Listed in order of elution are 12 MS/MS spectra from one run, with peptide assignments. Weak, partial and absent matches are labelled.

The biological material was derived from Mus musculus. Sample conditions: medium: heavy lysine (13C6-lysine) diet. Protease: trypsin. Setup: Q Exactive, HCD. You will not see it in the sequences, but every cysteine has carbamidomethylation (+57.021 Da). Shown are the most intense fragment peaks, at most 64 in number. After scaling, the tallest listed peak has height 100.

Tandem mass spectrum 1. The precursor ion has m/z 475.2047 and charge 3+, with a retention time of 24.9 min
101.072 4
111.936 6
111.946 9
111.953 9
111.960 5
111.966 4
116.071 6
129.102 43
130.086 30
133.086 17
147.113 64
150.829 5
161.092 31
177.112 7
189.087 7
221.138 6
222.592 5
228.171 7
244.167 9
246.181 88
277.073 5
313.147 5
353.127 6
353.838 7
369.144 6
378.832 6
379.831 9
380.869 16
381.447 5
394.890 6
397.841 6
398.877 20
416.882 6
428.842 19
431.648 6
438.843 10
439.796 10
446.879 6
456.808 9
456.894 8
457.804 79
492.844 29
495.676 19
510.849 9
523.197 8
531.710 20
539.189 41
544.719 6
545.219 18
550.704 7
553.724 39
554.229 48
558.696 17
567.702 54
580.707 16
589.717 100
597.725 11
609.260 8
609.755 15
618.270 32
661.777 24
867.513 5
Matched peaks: 147.113 y(1) +K, 246.181 y(2) +V, 554.229 y(10)²⁺, 618.270 y(12)²⁺ +GA, 661.777 y(13)²⁺ +S, 189.087 b(2) +TS, 129.102 y(1)-H2O, 130.086 y(1)-NH3, 228.171 y(2)-H2O, 609.260 y(12)-H2O²⁺, 609.755 y(12)-NH3²⁺, 161.092 a(2)
Top candidate: TSGAPPESNPSDVK with a calcium ion in place of two protons (+37.947 Da) (unlocalised) (prob. 0.40)

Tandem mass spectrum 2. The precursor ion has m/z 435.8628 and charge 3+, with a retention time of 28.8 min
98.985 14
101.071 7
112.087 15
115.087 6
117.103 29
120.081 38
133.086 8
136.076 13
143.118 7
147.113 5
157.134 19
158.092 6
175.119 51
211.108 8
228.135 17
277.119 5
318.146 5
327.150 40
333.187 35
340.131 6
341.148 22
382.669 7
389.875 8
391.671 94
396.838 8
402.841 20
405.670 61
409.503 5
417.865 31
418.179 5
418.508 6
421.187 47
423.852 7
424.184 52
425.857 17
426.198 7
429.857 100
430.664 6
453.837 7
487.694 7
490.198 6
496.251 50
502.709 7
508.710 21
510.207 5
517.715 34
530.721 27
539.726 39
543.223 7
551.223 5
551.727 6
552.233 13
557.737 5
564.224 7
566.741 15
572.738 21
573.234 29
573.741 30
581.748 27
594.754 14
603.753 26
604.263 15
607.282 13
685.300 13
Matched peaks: 175.119 y(1) +R, 333.187 y(3) +SA, 496.251 y(4) +Y, 490.198 y(8)²⁺, 539.726 y(9)²⁺ +V, 603.753 y(10)²⁺ +Q, 402.841 y(10)³⁺, 228.135 b(2) +VQ, 158.092 y(1)-NH3, 430.664 y(7)-H2O²⁺, 530.721 y(9)-H2O²⁺, 594.754 y(10)-H2O²⁺, 211.108 b(2)-NH3, 429.857 prec-H2O³⁺, 101.071 imm. Q, 112.087 imm. R-NH3, 136.076 imm. Y
Top candidate: VQVTSQEYSAR, carrying a calcium ion in place of two protons (+37.947 Da) at an undetermined site (prob. 0.90)

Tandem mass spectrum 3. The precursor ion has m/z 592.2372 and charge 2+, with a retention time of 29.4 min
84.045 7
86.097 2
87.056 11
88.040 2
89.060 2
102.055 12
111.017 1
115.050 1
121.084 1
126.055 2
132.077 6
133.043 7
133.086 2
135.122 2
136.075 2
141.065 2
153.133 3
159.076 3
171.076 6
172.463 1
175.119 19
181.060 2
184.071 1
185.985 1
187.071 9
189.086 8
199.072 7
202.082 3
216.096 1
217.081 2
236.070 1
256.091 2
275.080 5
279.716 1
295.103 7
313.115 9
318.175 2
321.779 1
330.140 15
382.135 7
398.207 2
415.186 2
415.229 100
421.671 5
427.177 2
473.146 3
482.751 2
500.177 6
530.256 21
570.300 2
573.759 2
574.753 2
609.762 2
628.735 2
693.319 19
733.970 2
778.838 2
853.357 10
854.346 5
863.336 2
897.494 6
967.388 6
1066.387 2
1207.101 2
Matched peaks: 175.119 y(1) +R, 318.175 y(2) +E[Methyl], 415.229 y(3) +P, 530.256 y(4) +D, 693.319 y(5) +Y, 853.357 y(6) +C, 427.177 y(6)²⁺, 967.388 y(7) +N, 217.081 b(2) +ES, 398.207 y(3)-NH3, 199.072 b(2)-H2O, 313.115 b(3)-H2O, 473.146 b(4)-H2O, 102.055 a(1), 189.086 a(2), 184.071 SN-H2O internal, 202.082 SN internal, 275.080 NC internal, 84.045 imm. E-H2O, 87.056 imm. N, 88.040 imm. D, 133.043 imm. C(cam), 136.075 imm. Y
Top candidate: ESNCYDPE[Methyl]R (prob. 0.90)

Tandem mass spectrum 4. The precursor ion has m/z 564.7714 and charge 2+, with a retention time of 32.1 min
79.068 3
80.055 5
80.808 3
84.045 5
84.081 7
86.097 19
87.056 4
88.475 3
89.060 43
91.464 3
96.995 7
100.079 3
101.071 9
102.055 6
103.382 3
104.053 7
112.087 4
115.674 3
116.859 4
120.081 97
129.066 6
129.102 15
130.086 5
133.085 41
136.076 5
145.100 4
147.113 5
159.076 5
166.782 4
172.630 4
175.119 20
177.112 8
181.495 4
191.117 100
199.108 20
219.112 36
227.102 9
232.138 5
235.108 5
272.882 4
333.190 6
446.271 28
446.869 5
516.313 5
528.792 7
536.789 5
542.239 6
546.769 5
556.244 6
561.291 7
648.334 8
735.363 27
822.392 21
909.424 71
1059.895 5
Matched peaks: 175.119 y(1) +R, 232.138 y(2) +G, 333.190 y(3) +T, 446.271 y(4) +L, 561.291 y(5) +D, 648.334 y(6) +S, 735.363 y(7) +S, 822.392 y(8) +S, 909.424 y(9) +S, 219.112 b(2) +AF, 191.117 a(2), 159.076 TG internal, 235.108 FS internal, 86.097 imm. L/I, 112.087 imm. R-NH3, 120.081 imm. F
Top candidate: AFSSSSDLTGR via the M+1 peak (prob. 0.99)

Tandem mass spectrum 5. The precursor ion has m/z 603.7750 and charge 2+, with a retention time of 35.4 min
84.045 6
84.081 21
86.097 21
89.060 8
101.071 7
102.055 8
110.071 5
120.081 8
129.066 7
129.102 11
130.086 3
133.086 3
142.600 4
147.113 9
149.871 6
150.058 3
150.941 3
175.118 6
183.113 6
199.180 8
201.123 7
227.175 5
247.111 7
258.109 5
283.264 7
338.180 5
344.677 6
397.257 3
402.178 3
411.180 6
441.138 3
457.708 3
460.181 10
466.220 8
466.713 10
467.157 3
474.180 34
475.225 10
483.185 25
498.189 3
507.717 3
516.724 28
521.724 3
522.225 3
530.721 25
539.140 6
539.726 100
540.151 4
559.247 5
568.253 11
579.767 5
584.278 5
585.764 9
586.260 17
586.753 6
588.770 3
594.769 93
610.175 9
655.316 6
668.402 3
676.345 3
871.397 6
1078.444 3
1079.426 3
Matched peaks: 147.113 y(1) +K, 397.257 y(3) +HL, 668.402 y(6) +ASI, 475.225 y(8)²⁺ +QD[Cation:Ca], 568.253 y(10)²⁺ +GE, 129.066 b(2) +AG, 258.109 b(3) +E, 539.140 b(5) +QD[Cation:Ca], 610.175 b(6) +A, 474.180 b(9)²⁺ +SIH, 530.721 b(10)²⁺ +L, 129.102 y(1)-H2O, 130.086 y(1)-NH3, 466.220 y(8)-H2O²⁺, 466.713 y(8)-NH3²⁺, 559.247 y(10)-H2O²⁺, 521.724 b(10)-H2O²⁺, 101.071 a(2), 594.769 prec-H2O²⁺, 183.113 SI-H2O internal, 201.123 SI internal, 338.180 SIH internal, 84.045 imm. E-H2O, 84.081 imm. K-NH3, 86.097 imm. L/I, 102.055 imm. E, 110.071 imm. H, 522.225 b(10)-H2O²⁺ isotope
Top candidate: AGEQDASIHLK + a calcium ion in place of two protons (+37.947 Da) (site open) (prob. 0.90)

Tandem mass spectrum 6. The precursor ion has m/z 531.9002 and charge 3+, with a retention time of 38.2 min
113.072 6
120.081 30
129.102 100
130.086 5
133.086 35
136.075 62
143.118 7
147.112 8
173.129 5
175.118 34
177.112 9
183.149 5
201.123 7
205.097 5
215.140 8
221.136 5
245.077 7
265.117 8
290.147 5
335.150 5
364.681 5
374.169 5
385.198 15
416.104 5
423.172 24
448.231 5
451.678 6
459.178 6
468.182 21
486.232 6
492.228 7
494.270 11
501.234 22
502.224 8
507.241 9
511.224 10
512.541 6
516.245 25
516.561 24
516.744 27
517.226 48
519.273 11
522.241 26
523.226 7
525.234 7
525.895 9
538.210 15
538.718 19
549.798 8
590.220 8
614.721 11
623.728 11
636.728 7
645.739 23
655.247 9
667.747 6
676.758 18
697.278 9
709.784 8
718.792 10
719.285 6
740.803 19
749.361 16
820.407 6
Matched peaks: 175.118 y(1) +R, 335.150 y(2) +C, 448.231 y(3) +I, 519.273 y(4) +A, 749.361 y(6) +TE, 451.678 y(7)²⁺ +D[Cation:Ca], 676.758 y(11)²⁺, 740.803 y(12)²⁺ +K, 423.172 b(7)²⁺, 538.210 b(9)²⁺ +TE, 667.747 y(11)-H2O²⁺, 177.112 b(3)-H2O²⁺, 525.895 prec-H2O³⁺, 136.075 imm. Y
Top candidate: IKETYGDTEAICR with a calcium ion in place of two protons (+37.947 Da); the site is not settled (prob. 0.90)

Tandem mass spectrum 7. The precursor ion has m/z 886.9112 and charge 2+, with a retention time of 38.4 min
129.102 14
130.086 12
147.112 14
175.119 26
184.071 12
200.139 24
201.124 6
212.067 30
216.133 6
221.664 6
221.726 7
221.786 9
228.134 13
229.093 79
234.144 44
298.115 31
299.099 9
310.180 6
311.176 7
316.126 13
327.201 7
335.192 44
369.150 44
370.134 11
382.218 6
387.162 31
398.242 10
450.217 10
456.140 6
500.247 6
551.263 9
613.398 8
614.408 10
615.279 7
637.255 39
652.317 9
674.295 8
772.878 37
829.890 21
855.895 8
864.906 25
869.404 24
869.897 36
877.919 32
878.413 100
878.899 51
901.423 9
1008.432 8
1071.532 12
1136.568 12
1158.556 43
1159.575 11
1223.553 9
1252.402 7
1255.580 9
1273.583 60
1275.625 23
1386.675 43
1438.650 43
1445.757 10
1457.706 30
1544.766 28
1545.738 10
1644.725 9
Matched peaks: -
Top candidate: unidentified

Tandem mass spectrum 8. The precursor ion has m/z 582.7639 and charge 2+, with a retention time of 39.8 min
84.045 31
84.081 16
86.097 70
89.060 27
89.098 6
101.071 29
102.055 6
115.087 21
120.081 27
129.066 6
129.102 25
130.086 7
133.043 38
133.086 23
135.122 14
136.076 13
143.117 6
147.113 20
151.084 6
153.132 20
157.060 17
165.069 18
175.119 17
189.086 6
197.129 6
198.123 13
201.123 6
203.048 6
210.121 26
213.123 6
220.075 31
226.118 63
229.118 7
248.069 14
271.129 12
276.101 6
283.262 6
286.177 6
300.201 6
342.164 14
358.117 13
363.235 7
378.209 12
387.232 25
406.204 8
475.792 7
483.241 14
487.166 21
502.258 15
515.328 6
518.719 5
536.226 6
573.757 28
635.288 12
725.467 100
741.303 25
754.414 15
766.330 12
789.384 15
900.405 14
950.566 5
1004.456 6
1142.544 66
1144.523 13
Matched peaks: 153.132 y(1) +K[Label:13C(6)], 300.201 y(2) +F, 387.232 y(3) +S, 502.258 y(4) +D, 789.384 y(6) +TW, 248.069 b(2) +CS, 135.122 y(1)-H2O, 358.117 b(3)-H2O, 133.043 a(1), 220.075 a(2), 84.045 imm. Q-NH3, 101.071 imm. Q, 120.081 imm. F
Top candidate: CSQTWDSFK[Label:13C(6)] (prob. 0.85)

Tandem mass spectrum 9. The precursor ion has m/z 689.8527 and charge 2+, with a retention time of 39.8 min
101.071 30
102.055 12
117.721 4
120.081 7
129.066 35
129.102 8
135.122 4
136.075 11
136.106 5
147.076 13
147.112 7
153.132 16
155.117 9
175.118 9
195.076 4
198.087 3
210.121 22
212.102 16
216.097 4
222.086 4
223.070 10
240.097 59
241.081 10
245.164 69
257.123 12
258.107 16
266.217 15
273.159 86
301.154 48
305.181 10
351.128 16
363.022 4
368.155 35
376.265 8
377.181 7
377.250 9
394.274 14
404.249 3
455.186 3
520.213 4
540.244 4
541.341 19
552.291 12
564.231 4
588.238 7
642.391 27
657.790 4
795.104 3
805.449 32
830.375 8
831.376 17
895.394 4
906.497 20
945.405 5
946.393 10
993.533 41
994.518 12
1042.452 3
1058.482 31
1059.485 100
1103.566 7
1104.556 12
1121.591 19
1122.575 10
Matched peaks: 153.132 y(1) +K[Label:13C(6)], 266.217 y(2) +L, 394.274 y(3) +Q, 541.341 y(4) +F, 642.391 y(5) +T, 805.449 y(6) +Y, 906.497 y(7) +T, 993.533 y(8) +S, 1121.591 y(9) +Q, 258.107 b(2) +EQ, 135.122 y(1)-H2O, 136.106 y(1)-NH3, 376.265 y(3)-H2O, 377.250 y(3)-NH3, 1103.566 y(9)-H2O, 1104.556 y(9)-NH3, 552.291 y(9)-H2O²⁺, 240.097 b(2)-H2O, 241.081 b(2)-NH3, 368.155 b(3)-H2O, 455.186 b(4)-H2O, 102.055 a(1), 377.181 TFQ internal, 540.244 YTFQ internal, 101.071 imm. Q, 120.081 imm. F, 136.075 imm. Y
Top candidate: EQQSTYTFQLK[Label:13C(6)] (prob. 0.99)

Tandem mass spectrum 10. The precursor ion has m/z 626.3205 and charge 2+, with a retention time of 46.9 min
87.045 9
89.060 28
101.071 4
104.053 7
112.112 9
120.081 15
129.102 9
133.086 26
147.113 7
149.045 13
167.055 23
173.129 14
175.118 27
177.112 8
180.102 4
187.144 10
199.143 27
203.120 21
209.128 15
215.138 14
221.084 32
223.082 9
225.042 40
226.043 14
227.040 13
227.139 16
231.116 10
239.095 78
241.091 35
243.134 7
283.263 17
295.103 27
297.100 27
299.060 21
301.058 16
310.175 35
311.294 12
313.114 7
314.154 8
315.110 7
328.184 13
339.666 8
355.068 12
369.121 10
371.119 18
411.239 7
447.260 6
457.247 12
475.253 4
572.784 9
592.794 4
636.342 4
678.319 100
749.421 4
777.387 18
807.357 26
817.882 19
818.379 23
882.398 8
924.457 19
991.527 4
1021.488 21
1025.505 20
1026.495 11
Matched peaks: 175.118 y(1) +R, 678.319 y(5), 339.666 y(5)²⁺, 777.387 y(6) +V, 924.457 y(7) +F, 1025.505 y(8) +T, 227.139 b(2) +[Delta:H(2)C(2)]-LS, 328.184 b(3) +T, 475.253 b(4) +F, 209.128 b(2)-H2O, 310.175 b(3)-H2O, 457.247 b(4)-H2O, 112.112 a(1), 199.143 a(2), 447.260 a(4), 101.071 imm. Q, 120.081 imm. F
Top candidate: [Delta:H(2)C(2)]-LSTFVPYQDR (prob. 0.85)

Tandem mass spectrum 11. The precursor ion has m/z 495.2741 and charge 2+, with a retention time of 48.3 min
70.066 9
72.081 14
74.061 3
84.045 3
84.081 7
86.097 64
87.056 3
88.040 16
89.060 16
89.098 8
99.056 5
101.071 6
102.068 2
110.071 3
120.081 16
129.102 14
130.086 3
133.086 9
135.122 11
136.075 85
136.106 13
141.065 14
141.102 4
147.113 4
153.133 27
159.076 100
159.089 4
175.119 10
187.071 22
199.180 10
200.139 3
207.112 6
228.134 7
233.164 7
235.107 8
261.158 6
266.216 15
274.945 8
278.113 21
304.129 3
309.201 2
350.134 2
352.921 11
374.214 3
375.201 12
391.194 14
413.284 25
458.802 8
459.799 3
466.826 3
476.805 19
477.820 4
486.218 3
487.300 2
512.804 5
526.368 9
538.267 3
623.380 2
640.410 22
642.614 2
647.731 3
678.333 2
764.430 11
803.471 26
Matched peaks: 153.133 y(1) +K[Label:13C(6)], 266.216 y(2) +L, 413.284 y(3) +F, 526.368 y(4) +I, 640.410 y(5) +N, 803.471 y(6) +Y, 187.071 b(2) +DA, 350.134 b(3) +Y, 135.122 y(1)-H2O, 136.106 y(1)-NH3, 623.380 y(5)-NH3, 88.040 a(1), 159.076 a(2), 200.139 NI-CO internal, 207.112 AY-CO internal, 228.134 NI internal, 233.164 IF-CO internal, 235.107 AY internal, 261.158 IF internal, 278.113 YN internal, 375.201 NIF internal, 391.194 YNI internal, 538.267 YNIF internal, 86.097 imm. L/I, 87.056 imm. N, 120.081 imm. F, 136.075 imm. Y
Top candidate: DAYNIFLK[Label:13C(6)] (prob. 0.99)

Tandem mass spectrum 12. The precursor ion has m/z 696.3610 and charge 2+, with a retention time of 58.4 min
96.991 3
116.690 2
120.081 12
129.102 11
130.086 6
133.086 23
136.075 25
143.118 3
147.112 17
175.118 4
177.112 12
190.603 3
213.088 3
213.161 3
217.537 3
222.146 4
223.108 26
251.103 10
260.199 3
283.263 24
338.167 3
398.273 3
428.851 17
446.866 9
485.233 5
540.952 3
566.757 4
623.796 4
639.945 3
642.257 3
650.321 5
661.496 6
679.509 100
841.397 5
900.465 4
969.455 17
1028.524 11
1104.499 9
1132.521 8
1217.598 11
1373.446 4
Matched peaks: 147.112 y(1) +K, 260.199 y(2) +I, 900.465 y(7), 1028.524 y(8) +Q, 251.103 b(2) +SY, 841.397 b(7), 969.455 b(8) +Q, 1132.521 b(9) +Y, 129.102 y(1)-H2O, 130.086 y(1)-NH3, 223.108 a(2), 136.075 imm. Y
Top candidate: SYIQEVVQYIK with a sodium ion in place of a proton (+21.982 Da); the site is not settled (prob. 0.90)